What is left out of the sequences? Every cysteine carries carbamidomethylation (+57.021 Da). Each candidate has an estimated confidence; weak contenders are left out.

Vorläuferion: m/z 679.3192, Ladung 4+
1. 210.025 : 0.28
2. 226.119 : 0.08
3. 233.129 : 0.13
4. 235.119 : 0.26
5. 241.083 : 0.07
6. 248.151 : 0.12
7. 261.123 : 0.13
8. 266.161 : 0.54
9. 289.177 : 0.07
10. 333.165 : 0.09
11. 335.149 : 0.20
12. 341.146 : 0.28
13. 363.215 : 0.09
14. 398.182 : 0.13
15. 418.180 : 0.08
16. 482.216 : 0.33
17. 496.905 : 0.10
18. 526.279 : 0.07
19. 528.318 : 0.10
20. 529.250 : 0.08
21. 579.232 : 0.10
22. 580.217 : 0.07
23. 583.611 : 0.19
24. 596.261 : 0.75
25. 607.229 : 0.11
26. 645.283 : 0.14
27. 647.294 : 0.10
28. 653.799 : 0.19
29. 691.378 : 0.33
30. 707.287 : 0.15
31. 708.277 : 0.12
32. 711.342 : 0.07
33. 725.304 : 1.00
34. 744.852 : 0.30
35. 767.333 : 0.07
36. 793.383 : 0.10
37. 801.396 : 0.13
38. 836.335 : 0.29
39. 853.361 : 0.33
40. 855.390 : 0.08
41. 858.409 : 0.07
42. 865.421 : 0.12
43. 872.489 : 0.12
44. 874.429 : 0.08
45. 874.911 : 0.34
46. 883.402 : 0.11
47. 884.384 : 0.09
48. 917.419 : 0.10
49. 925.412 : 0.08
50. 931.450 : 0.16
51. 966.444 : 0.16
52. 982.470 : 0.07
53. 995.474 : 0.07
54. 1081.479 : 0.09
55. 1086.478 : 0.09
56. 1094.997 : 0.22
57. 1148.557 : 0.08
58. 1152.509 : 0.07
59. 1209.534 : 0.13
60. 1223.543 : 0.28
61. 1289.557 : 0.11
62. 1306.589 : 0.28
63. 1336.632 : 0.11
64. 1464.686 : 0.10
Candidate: YPHKPEIN(deam)STTHPGADLQENFCR with an M+2 precursor, probable
Calculated monoisotopic mass: 2711.2398 Da
Cleavages seen: 13 of 22
Organism: Homo sapiens
Neutral mass: 2713.248 Da (M+2 peak)
Matched peaks: {"335.149": "y2 +CR", "482.216": "y3 +F", "596.261": "y4 +N", "725.304": "y5 +E", "853.361": "y6 +Q", "966.444": "y7 +L", "1081.479": "y8 +D", "1152.509": "y9 +A", "1209.534": "y10 +G", "1306.589": "y11 +P", "653.799": "y11(2+)", "261.123": "b2 +YP", "398.182": "b3 +H", "526.279": "b4 +K", "793.383": "b21(3+)", "579.232": "y4-NH3", "707.287": "y5-H2O", "708.277": "y5-NH3", "836.335": "y6-NH3", "418.180": "y6-H2O(2+)", "1289.557": "y11-NH3", "645.283": "y11-NH3(2+)", "233.129": "a2", "226.119": "int(PGA)", "235.119": "int(PH)", "266.161": "int(HK)", "341.146": "int(PGAD)", "363.215": "int(PHK)"}

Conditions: The sample analysed here came from Homo sapiens. Experimental condition: material: dermis (de-epithelialized skin); extract: 0.5 M sodium chloride (loosely bound ECM fraction). Protein cleavage by trypsin. Instrument | Q Exactive.